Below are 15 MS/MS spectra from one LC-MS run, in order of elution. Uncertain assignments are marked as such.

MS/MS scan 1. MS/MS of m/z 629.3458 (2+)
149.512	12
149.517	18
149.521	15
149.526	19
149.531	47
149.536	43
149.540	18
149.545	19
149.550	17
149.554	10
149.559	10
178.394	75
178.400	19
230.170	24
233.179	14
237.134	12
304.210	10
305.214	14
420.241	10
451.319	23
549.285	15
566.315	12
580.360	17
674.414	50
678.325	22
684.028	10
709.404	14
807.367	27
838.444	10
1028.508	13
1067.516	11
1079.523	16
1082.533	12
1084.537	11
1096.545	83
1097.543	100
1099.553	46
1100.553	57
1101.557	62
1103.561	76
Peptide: no reliable match

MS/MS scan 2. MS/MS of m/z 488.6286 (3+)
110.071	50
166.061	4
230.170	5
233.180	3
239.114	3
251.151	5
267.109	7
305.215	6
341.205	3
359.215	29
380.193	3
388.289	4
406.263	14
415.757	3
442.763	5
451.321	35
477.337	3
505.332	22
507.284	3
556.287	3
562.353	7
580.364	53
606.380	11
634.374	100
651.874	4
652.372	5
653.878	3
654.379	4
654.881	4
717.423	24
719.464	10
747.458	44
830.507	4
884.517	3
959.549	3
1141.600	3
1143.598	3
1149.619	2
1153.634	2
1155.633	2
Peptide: [TMTpro]-SIEIHEK[TMTpro] [toss-up]
Peak assignments: y1 (451.321); y2 (580.364); y3 (717.423); y3++ (359.215); y4 (830.507); y4++ (415.757); y5 (959.549); b2 (505.332); b3 (634.374); b4 (747.458); b5 (884.517); b5++ (442.763); b6++ (507.284); y2-H2O (562.353); a2 (477.337); a3 (606.380); a4 (719.464); internal HE-CO (239.114); internal IH (251.151); internal HE (267.109); internal EIH (380.193); immonium H (110.071); tag ion (305.215)

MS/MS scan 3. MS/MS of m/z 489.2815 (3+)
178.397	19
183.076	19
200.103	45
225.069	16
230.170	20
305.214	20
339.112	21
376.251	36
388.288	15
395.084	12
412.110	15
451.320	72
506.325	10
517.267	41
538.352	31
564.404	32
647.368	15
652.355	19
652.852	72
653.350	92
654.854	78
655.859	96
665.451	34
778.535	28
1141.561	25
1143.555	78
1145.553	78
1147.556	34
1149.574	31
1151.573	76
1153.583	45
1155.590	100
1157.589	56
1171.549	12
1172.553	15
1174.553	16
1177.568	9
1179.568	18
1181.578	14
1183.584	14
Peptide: unassigned

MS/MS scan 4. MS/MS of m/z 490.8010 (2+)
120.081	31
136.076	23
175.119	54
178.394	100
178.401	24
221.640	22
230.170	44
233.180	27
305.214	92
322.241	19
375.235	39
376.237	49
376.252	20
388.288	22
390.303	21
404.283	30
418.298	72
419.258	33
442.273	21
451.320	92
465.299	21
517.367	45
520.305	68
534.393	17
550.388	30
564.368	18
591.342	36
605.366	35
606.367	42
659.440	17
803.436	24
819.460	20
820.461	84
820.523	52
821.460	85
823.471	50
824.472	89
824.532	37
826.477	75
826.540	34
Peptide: none found

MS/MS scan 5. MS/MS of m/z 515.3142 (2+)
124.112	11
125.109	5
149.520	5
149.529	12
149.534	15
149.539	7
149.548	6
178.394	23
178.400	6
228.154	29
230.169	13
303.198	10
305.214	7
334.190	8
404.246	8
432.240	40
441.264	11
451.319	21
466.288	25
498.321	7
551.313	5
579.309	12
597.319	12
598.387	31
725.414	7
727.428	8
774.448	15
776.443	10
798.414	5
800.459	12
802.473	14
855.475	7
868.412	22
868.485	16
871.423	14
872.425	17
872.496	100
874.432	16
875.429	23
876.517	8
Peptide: no reliable match

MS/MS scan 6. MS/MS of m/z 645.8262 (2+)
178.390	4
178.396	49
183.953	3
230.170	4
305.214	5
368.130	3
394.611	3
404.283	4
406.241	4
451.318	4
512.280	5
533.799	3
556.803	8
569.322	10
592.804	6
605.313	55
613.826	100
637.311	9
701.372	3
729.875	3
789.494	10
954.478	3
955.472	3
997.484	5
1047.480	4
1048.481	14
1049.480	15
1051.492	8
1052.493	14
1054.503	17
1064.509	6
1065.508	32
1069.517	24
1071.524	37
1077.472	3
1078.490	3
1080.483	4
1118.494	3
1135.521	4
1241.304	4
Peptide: unassigned

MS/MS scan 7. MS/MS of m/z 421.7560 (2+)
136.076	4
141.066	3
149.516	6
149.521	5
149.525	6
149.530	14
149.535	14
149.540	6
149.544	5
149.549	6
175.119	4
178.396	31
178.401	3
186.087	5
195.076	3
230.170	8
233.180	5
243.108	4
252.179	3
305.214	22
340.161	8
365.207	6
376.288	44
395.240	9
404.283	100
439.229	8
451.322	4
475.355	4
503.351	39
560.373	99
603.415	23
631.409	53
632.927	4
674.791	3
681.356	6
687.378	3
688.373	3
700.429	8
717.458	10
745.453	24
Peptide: not identified

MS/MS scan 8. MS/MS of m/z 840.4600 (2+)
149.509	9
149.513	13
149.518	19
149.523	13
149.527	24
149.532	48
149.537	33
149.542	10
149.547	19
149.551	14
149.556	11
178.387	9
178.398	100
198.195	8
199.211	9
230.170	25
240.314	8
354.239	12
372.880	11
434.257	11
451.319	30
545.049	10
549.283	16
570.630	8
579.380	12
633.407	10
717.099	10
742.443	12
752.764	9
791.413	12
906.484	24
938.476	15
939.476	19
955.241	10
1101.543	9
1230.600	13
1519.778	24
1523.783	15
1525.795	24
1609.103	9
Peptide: [TMTpro]-EDLEFYQK[TMTpro] [very likely]
Protein's organism: Saccharomyces cerevisiae; Stretches of unproven order: L3-E4
Peak assignments: y1 (451.319); y2 (579.380); y3 (742.443); b1 (434.257); b2 (549.283); b4 (791.413); b5 (938.476); b6 (1101.543)

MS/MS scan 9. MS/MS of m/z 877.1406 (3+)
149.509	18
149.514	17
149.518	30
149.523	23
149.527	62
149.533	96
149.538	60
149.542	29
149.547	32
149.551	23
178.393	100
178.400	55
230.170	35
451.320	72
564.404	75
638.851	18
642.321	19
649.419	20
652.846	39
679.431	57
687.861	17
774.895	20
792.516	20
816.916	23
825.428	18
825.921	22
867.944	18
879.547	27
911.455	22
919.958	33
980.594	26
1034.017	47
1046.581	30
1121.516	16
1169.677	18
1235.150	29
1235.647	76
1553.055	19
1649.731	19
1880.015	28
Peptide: [TMTpro]-LDREVEEQASSTTSLDLK[TMTpro] [near certain]
Protein's organism: Saccharomyces cerevisiae; Stretches of unproven order: L1-E6, E7-A9
Peak assignments: y1 (451.320); y2 (564.404); y3 (679.431); y4 (792.516); y5 (879.547); y6 (980.594); b6 (1046.581); b9++ (687.861); b11++ (774.895)

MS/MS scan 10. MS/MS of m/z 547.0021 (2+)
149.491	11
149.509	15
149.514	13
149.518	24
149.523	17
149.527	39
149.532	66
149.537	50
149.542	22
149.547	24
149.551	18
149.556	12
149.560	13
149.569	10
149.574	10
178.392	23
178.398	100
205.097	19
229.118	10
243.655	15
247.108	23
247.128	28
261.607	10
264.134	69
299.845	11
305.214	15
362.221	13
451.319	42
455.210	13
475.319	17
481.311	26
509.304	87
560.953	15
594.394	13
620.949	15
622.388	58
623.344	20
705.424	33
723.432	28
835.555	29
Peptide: unknown

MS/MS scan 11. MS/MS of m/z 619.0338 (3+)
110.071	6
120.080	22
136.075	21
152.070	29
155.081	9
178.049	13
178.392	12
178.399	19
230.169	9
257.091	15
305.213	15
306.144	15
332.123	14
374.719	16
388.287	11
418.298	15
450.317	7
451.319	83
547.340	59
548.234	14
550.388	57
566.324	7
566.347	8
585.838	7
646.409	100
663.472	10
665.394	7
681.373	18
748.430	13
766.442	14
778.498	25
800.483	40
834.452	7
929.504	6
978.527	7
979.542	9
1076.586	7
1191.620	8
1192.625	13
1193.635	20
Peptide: unassigned
Part of the spectrum fits: [TMTpro]-FNVTYFVDDK[TMTpro] (3+), giving y1 (451.319); b2 (566.324); y2 (566.347); b3 (665.394); y3 (681.373); b4 (766.442); b5 (929.504); y7 (1191.620)

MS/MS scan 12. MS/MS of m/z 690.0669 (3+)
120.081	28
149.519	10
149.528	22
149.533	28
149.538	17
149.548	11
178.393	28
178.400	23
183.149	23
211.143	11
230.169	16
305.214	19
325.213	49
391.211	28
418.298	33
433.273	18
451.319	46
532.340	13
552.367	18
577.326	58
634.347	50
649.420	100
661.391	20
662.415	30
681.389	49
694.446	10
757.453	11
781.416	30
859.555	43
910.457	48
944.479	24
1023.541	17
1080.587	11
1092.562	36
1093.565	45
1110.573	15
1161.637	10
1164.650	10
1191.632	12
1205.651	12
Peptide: [TMTpro]-QSNFELSVPLPTK[TMTpro] [near certain]
Protein's organism: Saccharomyces cerevisiae; Stretches of unproven order: S2-N3, P9-L10
Peak assignments: y1 (451.319); y2 (552.367); y3 (649.420); y3++ (325.213); y5 (859.555); b1 (433.273); b3 (634.347); b4 (781.416); b5 (910.457); b6 (1023.541); b7 (1110.573); b7-H2O (1092.562); b8-H2O (1191.632); internal PL-CO (183.149); internal PL (211.143); immonium F (120.081); tag ion (305.214); b7-H2O isotope (1093.565)

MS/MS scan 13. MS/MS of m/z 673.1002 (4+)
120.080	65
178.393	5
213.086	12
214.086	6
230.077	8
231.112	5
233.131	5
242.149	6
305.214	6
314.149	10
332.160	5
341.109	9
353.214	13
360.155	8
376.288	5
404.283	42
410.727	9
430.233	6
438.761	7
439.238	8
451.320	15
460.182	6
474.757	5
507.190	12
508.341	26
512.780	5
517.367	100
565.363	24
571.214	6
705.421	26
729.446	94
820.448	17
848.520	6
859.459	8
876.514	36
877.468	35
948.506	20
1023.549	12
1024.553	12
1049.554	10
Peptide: not identified

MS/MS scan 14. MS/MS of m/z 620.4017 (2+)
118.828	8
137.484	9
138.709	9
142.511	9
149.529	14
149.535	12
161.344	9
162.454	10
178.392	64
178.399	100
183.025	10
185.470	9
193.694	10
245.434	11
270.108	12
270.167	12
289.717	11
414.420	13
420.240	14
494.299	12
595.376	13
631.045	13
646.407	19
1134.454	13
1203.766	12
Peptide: no peptide assigned

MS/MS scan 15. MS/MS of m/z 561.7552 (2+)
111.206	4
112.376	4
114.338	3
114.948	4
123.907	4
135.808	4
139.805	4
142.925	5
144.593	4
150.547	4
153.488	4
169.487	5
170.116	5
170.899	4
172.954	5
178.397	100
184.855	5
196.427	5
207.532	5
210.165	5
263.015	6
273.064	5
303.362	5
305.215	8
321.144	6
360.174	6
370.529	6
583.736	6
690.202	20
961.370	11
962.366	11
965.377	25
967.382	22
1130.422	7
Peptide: unassigned

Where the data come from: Sample source (organism): Saccharomyces cerevisiae. Sample details: strain: W303; material: cells; genotype: wild type; medium: YEPD (yeast extract, peptone, glucose); method: TMT isobaric labelling. Cleavage enzyme: trypsin. Spectra were acquired by HCD fragmentation.